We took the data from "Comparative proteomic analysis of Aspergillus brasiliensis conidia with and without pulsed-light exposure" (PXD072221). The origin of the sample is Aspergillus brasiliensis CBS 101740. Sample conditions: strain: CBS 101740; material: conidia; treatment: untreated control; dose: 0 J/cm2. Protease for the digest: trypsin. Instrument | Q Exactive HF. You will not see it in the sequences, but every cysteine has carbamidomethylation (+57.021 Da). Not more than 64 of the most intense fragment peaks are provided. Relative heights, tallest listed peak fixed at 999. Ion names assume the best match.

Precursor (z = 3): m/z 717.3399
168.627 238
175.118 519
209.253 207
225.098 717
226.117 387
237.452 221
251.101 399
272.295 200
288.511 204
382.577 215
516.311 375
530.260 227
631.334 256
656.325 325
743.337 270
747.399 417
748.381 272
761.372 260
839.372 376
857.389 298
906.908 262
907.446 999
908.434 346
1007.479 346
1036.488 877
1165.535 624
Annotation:
y1: 175.118
y4: 516.311
y5: 631.334
y7: 907.446
y8: 1036.488
y9: 1165.535
y15²⁺: 906.908
b2: 225.098
b6: 656.325
b7: 743.337
b8: 857.389
b8-H2O: 839.372
Peptide candidates:
1. HSINGFSNKEEFEDELVR [almost certain, 99%]
Chemical formula: C93H140N26O33 | Monoisotopic mass: 2149.0076 Da | Precursor error: -4.5 ppm | Share of listed intensity explained: 60% | Backbone bonds with an ion: 11 of 17 | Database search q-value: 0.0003 | From protein: Alpha-1,4 glucan phosphorylase (ASPBRDRAFT_671154, A0A1L9UPZ3) | Protein positions: 64-81 | Organism: Aspergillus brasiliensis | Residues whose order the peaks leave open: H1-S2, N4-F6, F12-E13, E15-V17